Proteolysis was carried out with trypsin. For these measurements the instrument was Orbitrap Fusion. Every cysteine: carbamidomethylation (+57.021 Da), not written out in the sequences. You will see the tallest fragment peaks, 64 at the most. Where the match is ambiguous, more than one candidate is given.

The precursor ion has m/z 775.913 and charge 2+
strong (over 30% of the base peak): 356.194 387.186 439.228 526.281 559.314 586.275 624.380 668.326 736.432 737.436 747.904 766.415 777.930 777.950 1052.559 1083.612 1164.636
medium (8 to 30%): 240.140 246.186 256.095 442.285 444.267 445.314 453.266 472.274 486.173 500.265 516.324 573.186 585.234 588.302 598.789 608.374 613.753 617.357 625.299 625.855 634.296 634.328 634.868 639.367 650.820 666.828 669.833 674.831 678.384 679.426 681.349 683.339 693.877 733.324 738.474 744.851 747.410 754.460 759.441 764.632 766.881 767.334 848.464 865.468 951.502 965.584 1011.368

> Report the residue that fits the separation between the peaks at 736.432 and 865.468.
The observed gap, 129.036, agrees with the residue mass of glutamate (E), 129.043.

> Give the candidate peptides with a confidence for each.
{"GSEIIWEGAYLGKK": 0.99}

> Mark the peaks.
445.31: y4 | 608.37: y5 | 679.43: y6 | 736.43: y7 | 865.47: y8 | 526.28: y9²⁺ | 1164.64: y10 | 639.37: y11²⁺ | 747.41: y13²⁺ | 387.19: b4 | 500.27: b5 | 848.46: y8-NH3 | 256.10: b3-H2O | 472.27: a5

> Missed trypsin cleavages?
No cut occurred after K13, so the count is 1.

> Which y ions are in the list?
y4, y5, y6, y7, y8, y9, y10, y11 and y13.